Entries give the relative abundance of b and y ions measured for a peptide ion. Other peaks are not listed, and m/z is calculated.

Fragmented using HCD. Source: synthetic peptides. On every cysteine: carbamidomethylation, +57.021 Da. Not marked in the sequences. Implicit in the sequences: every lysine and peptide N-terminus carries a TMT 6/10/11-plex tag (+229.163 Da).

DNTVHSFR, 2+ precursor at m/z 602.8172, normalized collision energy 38
175.119 818 y(1)+
322.187 136 y(2)+
345.197 227 b(1)+
398.711 454 b(5)++
409.219 136 y(3)+
442.227 318 b(6)++
459.240 136 b(2)+
546.278 227 y(4)+
560.288 681 b(3)+
645.347 136 y(5)+
659.356 999 b(4)+
746.394 91 y(6)+
796.415 318 b(5)+
860.437 500 y(7)+
883.447 182 b(6)+

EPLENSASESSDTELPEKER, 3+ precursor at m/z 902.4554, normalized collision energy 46
175.119 410 y(1)+
304.162 50 y(2)+
331.213 779 y(3)++
359.213 999 b(1)+
444.261 90 y(5)++
456.266 330 b(2)+
500.803 50 y(6)++
569.350 490 b(3)+
615.848 30 y(8)++
661.419 120 y(3)+
673.362 10 y(9)++
698.392 519 b(4)+
760.394 10 y(11)++
790.462 40 y(4)+
812.435 240 b(5)+
887.515 310 y(5)+
899.467 140 b(6)+
970.504 70 b(7)+
1000.599 110 y(6)+
1057.536 50 b(8)+
1129.641 40 y(7)+
1230.689 80 y(8)+
1432.748 30 y(10)+
1519.780 20 y(11)+

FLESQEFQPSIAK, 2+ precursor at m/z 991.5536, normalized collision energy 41
376.276 599 y(1)+
377.239 999 b(1)+
447.313 490 y(2)+
490.323 509 b(2)+
560.397 150 y(3)+
619.365 639 b(3)+
647.429 110 y(4)+
706.397 300 b(4)+
744.482 669 y(5)+
834.456 330 b(5)+
872.540 50 y(6)+
963.498 599 b(6)+
1019.609 40 y(7)+
1110.567 210 b(7)+
1148.651 20 y(8)+
1238.625 120 b(8)+

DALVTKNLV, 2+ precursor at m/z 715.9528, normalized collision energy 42
231.170 50 y(2)+
345.197 719 b(1)+
416.234 809 b(2)+
529.318 999 b(3)+
543.858 190 y(8)++
600.871 350 b(7)++
628.387 579 b(4)+
657.413 80 b(8)++
702.471 170 y(4)+
729.434 210 b(5)+
803.519 270 y(5)+
902.587 140 y(6)+
1015.671 60 y(7)+
1086.708 90 y(8)+

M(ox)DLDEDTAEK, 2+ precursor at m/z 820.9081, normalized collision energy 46
376.276 999 y(1)+
377.206 40 b(1)+
492.233 70 b(2)+
505.318 420 y(2)+
576.355 430 y(3)+
677.403 509 y(4)+
720.344 20 b(4)+
792.430 100 y(5)+
921.473 130 y(6)+
1036.500 30 y(7)+
1149.584 40 y(8)+
1264.611 30 y(9)+

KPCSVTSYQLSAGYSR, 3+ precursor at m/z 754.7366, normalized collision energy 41
175.119 829 y(1)+
262.151 150 y(2)+
294.218 330 b(1)++
422.759 420 b(3)++
466.275 809 b(4)++
482.236 280 y(4)+
515.810 529 b(5)++
553.273 250 y(5)+
566.333 639 b(6)++
587.428 779 b(1)+
609.849 639 b(7)++
640.305 569 y(6)+
691.381 240 b(8)++
753.389 460 y(7)+
755.410 999 b(9)++
844.512 60 b(3)+
881.448 330 y(8)+
931.544 180 b(4)+
1030.612 100 b(5)+
1044.511 240 y(9)+
1131.543 310 y(10)+
1218.692 60 b(7)+
1232.591 300 y(11)+
1331.659 90 y(12)+
1418.691 90 y(13)+
1675.774 270 y(15)+

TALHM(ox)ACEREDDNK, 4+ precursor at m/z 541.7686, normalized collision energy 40
326.703 220 b(4)++
331.218 160 b(1)+
376.276 100 y(1)+
400.220 30 b(5)++
402.255 719 b(2)+
435.739 10 b(6)++
490.319 240 y(2)+
503.262 50 y(6)++
515.339 999 b(3)+
567.783 30 y(7)++
605.346 110 y(3)+
647.798 60 y(8)++
652.398 50 b(4)+
683.317 200 y(9)++
720.373 50 y(4)+
756.835 10 y(10)++
849.415 50 y(5)+

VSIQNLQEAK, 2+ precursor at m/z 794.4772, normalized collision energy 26
329.239 859 b(1)+
376.276 549 y(1)+
416.271 470 b(2)+
447.313 709 y(2)+
529.355 490 b(3)+
576.355 380 y(3)+
657.413 470 b(4)+
704.414 460 y(4)+
771.456 460 b(5)+
817.498 280 y(5)+
884.540 360 b(6)+
931.541 519 y(6)+
1012.599 330 b(7)+
1059.600 569 y(7)+
1141.641 480 b(8)+
1172.684 220 y(8)+
1212.679 270 b(9)+
1259.716 999 y(9)+

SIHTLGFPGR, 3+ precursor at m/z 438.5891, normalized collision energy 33
175.119 270 y(1)+
232.140 30 y(2)+
284.176 549 b(3)++
317.202 250 b(1)+
329.193 360 y(3)+
334.700 390 b(4)++
391.242 30 b(5)++
419.753 90 b(6)++
430.286 929 b(2)+
476.262 100 y(4)+
533.283 999 y(5)+
567.345 190 b(3)+
646.367 430 y(6)+
747.415 240 y(7)+

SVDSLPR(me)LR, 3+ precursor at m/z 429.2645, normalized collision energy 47
175.119 430 y(1)+
278.190 60 y(4)++
288.203 130 y(2)+
317.202 350 b(1)+
334.732 10 y(5)++
378.248 90 y(6)++
416.271 260 b(2)+
435.761 10 y(7)++
531.298 999 b(3)+
555.373 30 y(4)+
618.330 190 b(4)+
731.414 20 b(5)+

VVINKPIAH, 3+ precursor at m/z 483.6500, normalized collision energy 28
156.077 380 y(1)+
227.114 150 y(2)+
329.239 30 b(1)+
397.758 10 y(5)++
428.307 50 b(2)+
437.251 70 y(4)+
454.779 10 y(6)++
506.850 599 b(5)++
541.391 40 b(3)+
555.376 50 b(6)++
560.856 20 y(8)++
611.918 599 b(7)++
647.437 999 b(8)++
655.434 30 b(4)+

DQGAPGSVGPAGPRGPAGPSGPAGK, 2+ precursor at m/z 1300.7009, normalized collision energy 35
345.197 330 b(1)+
376.276 100 y(1)+
433.297 180 y(2)+
473.256 160 b(2)+
530.277 250 b(3)+
601.314 619 b(4)+
601.387 90 y(4)+
658.409 140 y(5)+
717.904 40 y(14)++
755.389 70 b(6)+
801.949 70 y(16)++
830.460 160 y(17)++
842.421 150 b(7)+
879.994 100 y(18)++
899.515 200 y(8)+
941.489 180 b(8)+
972.000 70 b(20)++
998.510 130 b(9)+
1000.547 789 y(21)++
1036.066 120 y(22)++
1064.577 90 y(23)++
1067.605 90 y(10)+
1084.556 60 b(23)++
1113.067 80 b(24)++
1124.626 150 y(11)+
1128.606 999 y(24)++
1166.600 50 b(11)+
1377.780 30 y(13)+
1434.802 80 y(14)+
1602.891 50 y(16)+
1659.913 160 y(17)+
1701.887 50 b(17)+
1758.908 80 b(18)+